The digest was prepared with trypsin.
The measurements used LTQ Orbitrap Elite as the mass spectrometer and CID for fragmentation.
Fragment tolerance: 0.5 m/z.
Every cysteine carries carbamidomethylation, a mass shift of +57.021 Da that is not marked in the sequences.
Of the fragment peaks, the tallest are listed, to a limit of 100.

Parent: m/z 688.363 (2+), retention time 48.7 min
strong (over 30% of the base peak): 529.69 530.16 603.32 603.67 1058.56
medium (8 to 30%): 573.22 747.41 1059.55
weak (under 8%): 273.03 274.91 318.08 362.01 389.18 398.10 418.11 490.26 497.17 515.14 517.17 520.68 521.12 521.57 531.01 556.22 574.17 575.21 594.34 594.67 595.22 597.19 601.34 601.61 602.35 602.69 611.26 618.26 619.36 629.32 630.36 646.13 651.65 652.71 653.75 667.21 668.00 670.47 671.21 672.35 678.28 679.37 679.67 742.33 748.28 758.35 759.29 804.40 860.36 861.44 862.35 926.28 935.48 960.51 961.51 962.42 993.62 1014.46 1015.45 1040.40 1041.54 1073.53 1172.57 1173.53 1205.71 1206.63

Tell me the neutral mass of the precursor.
That works out to 1374.711 Da: (m/z − 1.00728) × 2.

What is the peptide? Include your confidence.
1. AVFPTLEQQSAGK (confidence 0.99)

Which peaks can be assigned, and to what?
{"318.08": "b3", "529.69": "y10²⁺", "603.32": "y11²⁺", "611.26": "b6-H2O", "618.26": "y6", "619.36": "y6+i", "629.32": "b6", "630.36": "b6+i", "679.37": "precursor-H2O²⁺", "747.41": "y7", "748.28": "y7+i", "758.35": "b7", "759.29": "b7+i", "860.36": "y8", "961.51": "y9", "962.42": "y9+i", "1058.56": "y10", "1059.55": "y10+i", "1172.57": "b11", "1173.53": "b11+i", "1205.71": "y11"}

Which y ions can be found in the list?
y6, y7, y8, y9, y10 and y11.

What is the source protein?
ABC transporter substrate-binding protein (HLI17_16340, A0A7Y2W633, Rhizobium laguerreae), residues 339 to 351.

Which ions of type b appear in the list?
b3, b6, b7 and b11.